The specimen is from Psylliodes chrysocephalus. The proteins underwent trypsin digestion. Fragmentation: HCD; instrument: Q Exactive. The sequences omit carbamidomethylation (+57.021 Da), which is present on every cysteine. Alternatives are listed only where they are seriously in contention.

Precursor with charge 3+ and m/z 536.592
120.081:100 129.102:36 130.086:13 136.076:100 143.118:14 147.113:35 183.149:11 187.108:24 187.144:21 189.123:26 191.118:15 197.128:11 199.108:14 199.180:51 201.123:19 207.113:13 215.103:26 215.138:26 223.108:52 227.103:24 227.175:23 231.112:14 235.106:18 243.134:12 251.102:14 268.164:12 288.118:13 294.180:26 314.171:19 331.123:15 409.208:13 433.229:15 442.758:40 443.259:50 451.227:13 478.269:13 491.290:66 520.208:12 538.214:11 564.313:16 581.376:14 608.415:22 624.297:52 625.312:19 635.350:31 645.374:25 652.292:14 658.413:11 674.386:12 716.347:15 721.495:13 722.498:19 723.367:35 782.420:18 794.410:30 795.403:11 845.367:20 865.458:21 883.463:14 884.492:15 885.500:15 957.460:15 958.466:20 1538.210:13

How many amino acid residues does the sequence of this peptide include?
The peptide is 14 residues long.

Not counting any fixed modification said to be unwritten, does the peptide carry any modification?
No, none to report.

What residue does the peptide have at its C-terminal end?
Lysine, written K.

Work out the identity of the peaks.
147.113: y1 +K, 294.180: y2 +F, 409.208: y3 +D, 624.297: y5 +SQ, 723.367: y6 +V, 794.410: y7 +A, 957.460: y8 +Y, 251.102: b2 +SY, 538.214: b5 +ADT, 129.102: y1-H2O, 130.086: y1-NH3, 520.208: b5-H2O, 223.108: a2, 288.118: int ADT, 331.123: int SQD, 120.081: imm. F, 136.076: imm. Y

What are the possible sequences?
* SYADTIYAVSQDFK, probability 0.99

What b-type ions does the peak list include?
b2 and b5.